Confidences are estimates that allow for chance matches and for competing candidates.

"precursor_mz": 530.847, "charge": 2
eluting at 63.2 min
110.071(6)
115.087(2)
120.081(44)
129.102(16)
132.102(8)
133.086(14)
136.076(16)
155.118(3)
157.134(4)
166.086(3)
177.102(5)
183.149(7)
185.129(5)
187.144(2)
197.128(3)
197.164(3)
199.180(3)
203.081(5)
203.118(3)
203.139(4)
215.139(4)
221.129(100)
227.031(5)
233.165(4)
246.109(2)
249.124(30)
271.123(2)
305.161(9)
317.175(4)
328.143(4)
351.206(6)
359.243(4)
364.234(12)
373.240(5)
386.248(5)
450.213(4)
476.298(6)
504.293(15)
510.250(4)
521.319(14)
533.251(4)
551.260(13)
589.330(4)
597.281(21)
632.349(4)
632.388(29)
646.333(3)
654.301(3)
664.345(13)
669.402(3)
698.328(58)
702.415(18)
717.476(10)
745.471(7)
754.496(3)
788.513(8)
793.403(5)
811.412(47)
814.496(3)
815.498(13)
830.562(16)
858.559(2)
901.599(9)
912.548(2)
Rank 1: RYAIKILAI
ID confidence: 0.85
Lower-ranked matches: anything else (0.15)
Modified residues: none
Monoisotopic mass: 1059.6805 Da
Matched intensity: 20%
Backbone bonds with an ion: 5 of 8
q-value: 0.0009
Taxon: Homo sapiens
Observed mass: 1059.679 Da
Stretches of unproven order: R1-I4
Ions assigned:
110.071(6) n/a
115.087(2) n/a
120.081(44) n/a
129.102(16) n/a
132.102(8) y1
133.086(14) n/a
136.076(16) Imm-Y
155.118(3) n/a
157.134(4) n/a
166.086(3) n/a
177.102(5) n/a
183.149(7) n/a
185.129(5) y2-H2O
187.144(2) n/a
197.128(3) n/a
197.164(3) n/a
199.180(3) n/a
203.081(5) n/a
203.118(3) n/a
203.139(4) y2
215.139(4) n/a
221.129(100) n/a
227.031(5) n/a
233.165(4) n/a
246.109(2) n/a
249.124(30) n/a
271.123(2) n/a
305.161(9) n/a
317.175(4) n/a
328.143(4) n/a
351.206(6) n/a
359.243(4) n/a
364.234(12) b6-H2O++
373.240(5) b6++
386.248(5) n/a
450.213(4) n/a
476.298(6) a4
504.293(15) b4
510.250(4) n/a
521.319(14) n/a
533.251(4) n/a
551.260(13) n/a
589.330(4) n/a
597.281(21) n/a
632.349(4) n/a
632.388(29) b5
646.333(3) n/a
654.301(3) n/a
664.345(13) n/a
669.402(3) n/a
698.328(58) n/a
702.415(18) n/a
717.476(10) a6
745.471(7) b6
754.496(3) n/a
788.513(8) n/a
793.403(5) n/a
811.412(47) n/a
814.496(3) n/a
815.498(13) n/a
830.562(16) a7
858.559(2) b7
901.599(9) n/a
912.548(2) n/a
Probable co-eluting peptide: TFITSGMRF (2+, m/z 530.27): y1 166.086, b2 249.124, y4 510.250, y5 597.281, y6 698.328, y7 811.412

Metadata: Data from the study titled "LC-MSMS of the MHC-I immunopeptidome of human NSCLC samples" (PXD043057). Biological source: Homo sapiens. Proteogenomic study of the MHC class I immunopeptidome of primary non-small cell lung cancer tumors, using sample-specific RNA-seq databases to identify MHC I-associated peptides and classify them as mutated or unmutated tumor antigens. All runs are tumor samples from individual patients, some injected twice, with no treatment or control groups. Recorded for this sample: material: lung tumor tissue; clinical group: non-small cell lung carcinoma; extract: MHC class I immunoprecipitation (W6/32), eluted peptides. A protease was not used on the sample before the peptides were measured. Source instrument: orbitrap.